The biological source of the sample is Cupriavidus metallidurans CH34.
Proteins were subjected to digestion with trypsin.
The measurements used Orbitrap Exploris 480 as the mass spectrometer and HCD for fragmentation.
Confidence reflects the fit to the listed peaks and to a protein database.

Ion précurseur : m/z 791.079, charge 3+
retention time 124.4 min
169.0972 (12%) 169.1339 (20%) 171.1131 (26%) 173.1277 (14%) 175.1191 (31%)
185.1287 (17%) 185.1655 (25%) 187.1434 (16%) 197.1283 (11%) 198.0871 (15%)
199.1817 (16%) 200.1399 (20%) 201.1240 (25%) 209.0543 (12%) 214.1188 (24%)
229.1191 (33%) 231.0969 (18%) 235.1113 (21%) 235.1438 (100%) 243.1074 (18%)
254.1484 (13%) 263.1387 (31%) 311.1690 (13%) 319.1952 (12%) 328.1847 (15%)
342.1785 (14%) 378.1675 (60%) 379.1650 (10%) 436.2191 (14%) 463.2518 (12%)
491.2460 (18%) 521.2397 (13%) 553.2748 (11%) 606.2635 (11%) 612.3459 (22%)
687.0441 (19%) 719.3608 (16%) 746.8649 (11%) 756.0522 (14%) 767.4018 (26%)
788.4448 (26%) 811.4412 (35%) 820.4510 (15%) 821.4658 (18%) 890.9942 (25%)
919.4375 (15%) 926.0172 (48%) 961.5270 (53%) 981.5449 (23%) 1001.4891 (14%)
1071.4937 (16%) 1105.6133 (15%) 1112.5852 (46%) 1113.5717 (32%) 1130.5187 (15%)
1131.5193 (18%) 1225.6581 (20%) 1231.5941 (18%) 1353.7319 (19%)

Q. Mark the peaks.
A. 319.1952: y3+, 612.3459: y6+, 811.4412: y8+, 981.5449: y10+, 1112.5852: y11+, 1225.6581: y12+, 1353.7319: y13+, 263.1387: b2+, 378.1675: b3+, 491.2460: b4+, 200.1399: y2-H2O+, 201.1240: y2-NH3+, 235.1438: a2+, 463.2518: a4+, 328.1847: int. VDL, 342.1785: int. VNQ

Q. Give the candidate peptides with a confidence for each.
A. YVDLVNQWQIMAVAQHGVTAK
ID confidence: very high
Other contenders: none in contention

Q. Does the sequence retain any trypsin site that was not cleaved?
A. No, none.